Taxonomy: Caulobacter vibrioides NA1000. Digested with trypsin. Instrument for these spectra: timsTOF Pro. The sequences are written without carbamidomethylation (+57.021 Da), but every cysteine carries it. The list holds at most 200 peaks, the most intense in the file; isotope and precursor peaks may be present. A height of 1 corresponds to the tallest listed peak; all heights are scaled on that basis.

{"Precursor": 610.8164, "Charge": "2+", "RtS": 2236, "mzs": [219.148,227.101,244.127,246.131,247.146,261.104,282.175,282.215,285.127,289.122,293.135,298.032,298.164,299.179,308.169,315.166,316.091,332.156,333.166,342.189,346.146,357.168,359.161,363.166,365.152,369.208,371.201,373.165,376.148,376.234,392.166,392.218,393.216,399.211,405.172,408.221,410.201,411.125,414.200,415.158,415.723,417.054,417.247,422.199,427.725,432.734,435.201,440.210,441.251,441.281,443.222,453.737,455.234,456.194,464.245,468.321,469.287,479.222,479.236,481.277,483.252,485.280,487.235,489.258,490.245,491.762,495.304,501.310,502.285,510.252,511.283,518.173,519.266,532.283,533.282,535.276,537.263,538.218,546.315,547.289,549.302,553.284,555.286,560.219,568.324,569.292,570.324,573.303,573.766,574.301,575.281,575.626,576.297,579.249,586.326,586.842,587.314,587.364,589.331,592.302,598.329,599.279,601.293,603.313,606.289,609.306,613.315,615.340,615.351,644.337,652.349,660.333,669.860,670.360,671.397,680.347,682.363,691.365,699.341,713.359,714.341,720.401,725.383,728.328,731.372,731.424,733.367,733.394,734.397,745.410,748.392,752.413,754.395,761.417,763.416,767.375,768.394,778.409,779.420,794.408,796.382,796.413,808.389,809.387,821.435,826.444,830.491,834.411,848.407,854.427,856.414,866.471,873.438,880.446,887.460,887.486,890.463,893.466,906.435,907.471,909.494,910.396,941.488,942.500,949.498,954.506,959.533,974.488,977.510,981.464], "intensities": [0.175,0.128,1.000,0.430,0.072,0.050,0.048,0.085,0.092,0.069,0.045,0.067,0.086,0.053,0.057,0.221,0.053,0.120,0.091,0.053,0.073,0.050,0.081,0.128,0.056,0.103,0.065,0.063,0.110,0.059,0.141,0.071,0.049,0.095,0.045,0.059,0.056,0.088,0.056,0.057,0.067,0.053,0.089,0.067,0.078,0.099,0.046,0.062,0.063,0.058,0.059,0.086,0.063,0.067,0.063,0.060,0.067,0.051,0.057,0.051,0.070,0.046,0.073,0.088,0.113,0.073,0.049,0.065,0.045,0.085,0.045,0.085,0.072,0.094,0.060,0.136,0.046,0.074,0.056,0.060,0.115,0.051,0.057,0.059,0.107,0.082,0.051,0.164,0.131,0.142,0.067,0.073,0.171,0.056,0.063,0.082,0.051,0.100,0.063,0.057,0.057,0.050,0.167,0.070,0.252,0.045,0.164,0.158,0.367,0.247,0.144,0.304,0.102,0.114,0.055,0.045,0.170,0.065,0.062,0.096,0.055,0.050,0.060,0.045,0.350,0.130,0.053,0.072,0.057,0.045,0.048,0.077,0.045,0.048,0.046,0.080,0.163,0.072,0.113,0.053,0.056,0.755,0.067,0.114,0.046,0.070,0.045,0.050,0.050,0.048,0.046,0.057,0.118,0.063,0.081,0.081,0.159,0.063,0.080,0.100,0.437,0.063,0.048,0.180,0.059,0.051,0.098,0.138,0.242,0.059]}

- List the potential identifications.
  FVSPIAYQAPQ
Confidence: 99%

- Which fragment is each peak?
  - y2, 244.13
- y3, 315.17
- y4, 443.22
- y5, 606.29
- y8, 887.46
- y9, 974.49
- b2, 247.15
- b6, 615.35
- b7, 778.41
- b9, 977.51
- y2-NH3, 227.10
- a2, 219.15
- int. AYQ, 363.17
- int. PIAYQ, 573.30
- int. PIAYQA, 644.34

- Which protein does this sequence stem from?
  SCO1/SenC family protein (CCNA_03618, A0A0H3CC20), residues 168 to 178.

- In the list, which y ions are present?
  y2, y3, y4, y5, y8 and y9.

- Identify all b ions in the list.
  b2, b6, b7 and b9.

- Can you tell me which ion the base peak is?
  m/z 244.127: y2, the last 2 residues (PQ), charge 1+.